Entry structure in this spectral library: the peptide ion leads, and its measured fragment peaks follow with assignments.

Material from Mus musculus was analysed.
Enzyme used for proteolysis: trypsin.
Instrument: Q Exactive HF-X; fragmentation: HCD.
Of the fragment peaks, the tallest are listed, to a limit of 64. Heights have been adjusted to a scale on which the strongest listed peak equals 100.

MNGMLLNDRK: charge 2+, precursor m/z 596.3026
    84.081 Th, 17 = Imm-K-NH3
    86.097 Th, 67 = Imm-L/I
    104.053 Th, 22 = Imm-M
    110.071 Th, 12
    120.081 Th, 6
    129.102 Th, 40 = y1-H2O
    147.113 Th, 10 = y1
    159.092 Th, 10
    173.128 Th, 38
    175.119 Th, 8
    185.165 Th, 100
    201.069 Th, 7
    201.123 Th, 29
    213.160 Th, 46
    228.134 Th, 6
    237.134 Th, 7
    243.108 Th, 7
    246.092 Th, 10 = b2
    296.197 Th, 15
    303.112 Th, 25 = b3
    303.213 Th, 13 = y2
    314.206 Th, 15
    341.128 Th, 11
    356.072 Th, 9
    357.070 Th, 8
    358.070 Th, 8
    358.153 Th, 6
    445.242 Th, 8 = y7²⁺
    473.758 Th, 5 = y8²⁺
    530.338 Th, 6
    530.784 Th, 5 = y9²⁺
    532.282 Th, 12 = y4
    557.291 Th, 5
    565.798 Th, 5
    566.301 Th, 8
    573.322 Th, 5
    613.323 Th, 7
    621.335 Th, 7
    621.833 Th, 7
    622.340 Th, 8
    629.846 Th, 20
    630.348 Th, 29
    645.366 Th, 24 = y5
    659.385 Th, 11
    677.880 Th, 10
    686.387 Th, 24
    686.890 Th, 61
    722.897 Th, 9
    727.901 Th, 7
    735.919 Th, 6
    736.424 Th, 25
    758.452 Th, 23 = y6
    764.926 Th, 5
    777.938 Th, 7
    778.443 Th, 12
    786.447 Th, 20
    786.947 Th, 86
    791.939 Th, 11
    843.483 Th, 9
    915.527 Th, 6
    946.514 Th, 13 = y8
    1016.590 Th, 9
    1017.595 Th, 10
    1145.637 Th, 5
Assignment confidence: firm, 99%